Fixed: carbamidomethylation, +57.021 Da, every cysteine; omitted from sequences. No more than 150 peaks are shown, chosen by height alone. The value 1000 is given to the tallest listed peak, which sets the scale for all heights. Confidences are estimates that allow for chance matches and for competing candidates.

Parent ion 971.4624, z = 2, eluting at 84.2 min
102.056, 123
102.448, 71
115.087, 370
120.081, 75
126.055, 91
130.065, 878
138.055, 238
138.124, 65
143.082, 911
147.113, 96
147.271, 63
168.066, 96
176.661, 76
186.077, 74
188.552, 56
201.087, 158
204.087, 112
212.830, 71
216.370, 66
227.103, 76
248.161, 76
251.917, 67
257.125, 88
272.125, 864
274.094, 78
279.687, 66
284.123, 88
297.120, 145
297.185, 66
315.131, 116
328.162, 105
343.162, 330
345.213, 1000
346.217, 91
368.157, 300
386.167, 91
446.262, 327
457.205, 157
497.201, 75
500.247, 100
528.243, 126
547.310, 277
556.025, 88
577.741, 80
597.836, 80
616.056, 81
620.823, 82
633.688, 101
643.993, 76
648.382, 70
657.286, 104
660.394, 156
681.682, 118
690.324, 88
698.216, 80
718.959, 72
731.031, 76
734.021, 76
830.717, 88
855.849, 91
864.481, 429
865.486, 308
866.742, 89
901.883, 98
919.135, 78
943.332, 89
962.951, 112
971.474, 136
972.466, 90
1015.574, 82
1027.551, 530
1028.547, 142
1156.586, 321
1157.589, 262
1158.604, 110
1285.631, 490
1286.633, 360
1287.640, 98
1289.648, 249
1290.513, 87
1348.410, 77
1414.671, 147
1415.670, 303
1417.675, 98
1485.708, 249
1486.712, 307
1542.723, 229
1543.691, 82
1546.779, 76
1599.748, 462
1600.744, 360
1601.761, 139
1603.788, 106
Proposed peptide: AAEAGGAEEQ[Deamidated]YGFLTTPTK
Estimated confidence: near certain
Formula: C85H128N20O32
Calculated monoisotopic mass: 1940.9004 Da
Precursor error: +5.1 ppm
Bonds covered: 16 of 18
Protein match: Microtubule-associated protein 1B (MAP1B, P46821)
Taxon: Homo sapiens
Order taken from the database: G12-F13
Labelled peaks:
y3: 345.213
b2: 143.082
b3: 272.125
y9: 1027.551
y11: 1285.631
y15: 1599.748
y8: 864.481
a2: 115.087
y11 iso1: 1286.633
y15 iso1: 1600.744
b4: 343.162
y4: 446.262
y10: 1156.586
y8 iso1: 865.486
y13 iso1: 1486.712
y5: 547.310
y10 iso1: 1157.589
y13: 1485.708
y14: 1542.723
internal AE: 201.087
b6: 457.205
y6: 660.394
y12: 1414.671
y9 iso1: 1028.547
b7: 528.243
imm E: 102.056
internal EAGG: 315.131
parent-NH3++: 962.951
b8: 657.286
a7: 500.247
y11 iso2: 1287.640
y1: 147.113
y3 iso1: 346.217
internal AGGA: 257.125
y2: 248.161
imm F: 120.081
internal Q[Deamidated]YGF: 497.201

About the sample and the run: The sample is from Homo sapiens. Sample conditions: strain: SH-SY5Y; material: cells; genotype: tetracycline-inducible TrkA expression, induced; treatment: NGF, unstimulated control (SILAC mix); method: Q Exactive, triple SILAC labelling; extract: TrkA interactome pull-down; silac time points: 0, 5, 10 min. The protein sample was treated with trypsin for digestion. The method of fragmentation was HCD.